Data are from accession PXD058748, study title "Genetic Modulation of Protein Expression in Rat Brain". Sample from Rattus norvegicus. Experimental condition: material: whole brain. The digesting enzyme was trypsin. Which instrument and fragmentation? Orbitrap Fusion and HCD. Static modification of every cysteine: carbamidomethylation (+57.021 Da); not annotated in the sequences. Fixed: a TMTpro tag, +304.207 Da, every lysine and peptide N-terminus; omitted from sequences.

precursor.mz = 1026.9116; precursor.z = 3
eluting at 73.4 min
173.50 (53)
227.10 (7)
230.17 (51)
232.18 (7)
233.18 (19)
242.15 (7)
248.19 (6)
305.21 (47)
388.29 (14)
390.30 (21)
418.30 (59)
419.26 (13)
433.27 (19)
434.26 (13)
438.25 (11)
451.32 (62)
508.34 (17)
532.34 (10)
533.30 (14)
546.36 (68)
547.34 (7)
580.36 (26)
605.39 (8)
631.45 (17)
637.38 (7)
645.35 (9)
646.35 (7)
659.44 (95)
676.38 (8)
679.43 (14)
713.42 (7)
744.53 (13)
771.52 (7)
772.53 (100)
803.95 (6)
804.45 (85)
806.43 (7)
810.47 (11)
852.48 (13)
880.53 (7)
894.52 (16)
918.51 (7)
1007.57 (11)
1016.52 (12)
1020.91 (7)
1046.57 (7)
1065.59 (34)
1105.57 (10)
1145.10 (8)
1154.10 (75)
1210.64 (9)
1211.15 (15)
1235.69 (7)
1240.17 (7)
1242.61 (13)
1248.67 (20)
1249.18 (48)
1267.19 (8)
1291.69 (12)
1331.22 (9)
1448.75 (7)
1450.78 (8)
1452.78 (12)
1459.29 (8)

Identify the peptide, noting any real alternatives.
LQLLPPSRPPSAPEPEPGTMVEK
Estimated probability: 99%
Also possible: none

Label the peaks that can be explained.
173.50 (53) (?)
227.10 (7) (PE internal)
230.17 (51) (?)
232.18 (7) (?)
233.18 (19) (?)
242.15 (7) (QL internal)
248.19 (6) (?)
305.21 (47) (whole tag)
388.29 (14) (?)
390.30 (21) (a1)
418.30 (59) (b1)
419.26 (13) (?)
433.27 (19) (?)
434.26 (13) (?)
438.25 (11) (PPSR internal)
451.32 (62) (y1)
508.34 (17) (?)
532.34 (10) (?)
533.30 (14) (y7++)
546.36 (68) (b2)
547.34 (7) (?)
580.36 (26) (y2)
605.39 (8) (b8++)
631.45 (17) (a3)
637.38 (7) (?)
645.35 (9) (?)
646.35 (7) (y9++)
659.44 (95) (b3)
676.38 (8) (?)
679.43 (14) (y3)
713.42 (7) (?)
744.53 (13) (a4)
771.52 (7) (?)
772.53 (100) (b4)
803.95 (6) (?)
804.45 (85) (?)
806.43 (7) (?)
810.47 (11) (y4)
852.48 (13) (?)
880.53 (7) (?)
894.52 (16) (b14++)
918.51 (7) (?)
1007.57 (11) (b16++)
1016.52 (12) (?)
1020.91 (7) (prec-H2O+++)
1046.57 (7) (?)
1065.59 (34) (y7)
1105.57 (10) (y18++)
1145.10 (8) (y19-H2O++)
1154.10 (75) (y19++)
1210.64 (9) (y20++)
1211.15 (15) (y20++ isotope)
1235.69 (7) (?)
1240.17 (7) (?)
1242.61 (13) (?)
1248.67 (20) (?)
1249.18 (48) (?)
1267.19 (8) (y21++)
1291.69 (12) (y9)
1331.22 (9) (y22++)
1448.75 (7) (?)
1450.78 (8) (?)
1452.78 (12) (?)
1459.29 (8) (?)

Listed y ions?
y1, y2, y3, y4, y7, y9, y18, y19, y20, y21 and y22.

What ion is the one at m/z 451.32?
The m/z 451.32 peak is y1, meaning the last residue (K), charge 1+.

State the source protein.
Protein Aster-A (Gramd1a, Q3KR56), residues 23 to 45.